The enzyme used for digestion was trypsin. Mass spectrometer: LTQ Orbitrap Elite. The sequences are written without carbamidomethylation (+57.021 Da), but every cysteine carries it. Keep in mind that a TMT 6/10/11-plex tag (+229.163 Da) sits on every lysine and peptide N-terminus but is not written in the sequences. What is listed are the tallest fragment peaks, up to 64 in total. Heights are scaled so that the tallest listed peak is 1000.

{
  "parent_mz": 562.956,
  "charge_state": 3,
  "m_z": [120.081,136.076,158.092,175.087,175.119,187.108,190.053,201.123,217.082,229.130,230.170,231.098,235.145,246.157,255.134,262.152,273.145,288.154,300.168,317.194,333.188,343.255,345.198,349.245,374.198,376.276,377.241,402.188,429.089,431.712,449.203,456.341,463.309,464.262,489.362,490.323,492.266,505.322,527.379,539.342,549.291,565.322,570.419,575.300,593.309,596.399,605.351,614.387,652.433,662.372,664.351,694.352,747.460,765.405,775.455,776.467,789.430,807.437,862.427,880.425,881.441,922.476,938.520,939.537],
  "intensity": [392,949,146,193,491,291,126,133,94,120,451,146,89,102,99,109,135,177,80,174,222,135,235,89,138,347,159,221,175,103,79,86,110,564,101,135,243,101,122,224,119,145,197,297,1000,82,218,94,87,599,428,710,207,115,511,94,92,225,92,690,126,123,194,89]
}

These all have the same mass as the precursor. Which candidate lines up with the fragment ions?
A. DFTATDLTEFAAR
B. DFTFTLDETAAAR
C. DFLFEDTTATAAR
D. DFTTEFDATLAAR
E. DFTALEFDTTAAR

DFTATDLTEFAAR, listed as A.

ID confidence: firm
Fragment assignments: 593.309 [b3] | 694.352 [y6] | 880.425 [b6] | 464.262 [y4] | 175.119 [y1] | 230.170 [intact tag] | 664.351 [b4] | 120.081 [immonium F] | 575.300 [b3-H2O] | 492.266 [b2] | 345.198 [b1] | 807.437 [y7] | 288.154 [y5-H2O++] | 317.194 [y3] | 231.098 [internal TE] | 158.092 [y1-NH3] | 565.322 [a3] | 229.130 [y2-NH3] | 765.405 [b5] | 246.157 [y2] | 217.082 [internal TD] | 789.430 [y7-H2O] | 300.168 [y3-NH3] | 449.203 [internal TEFA]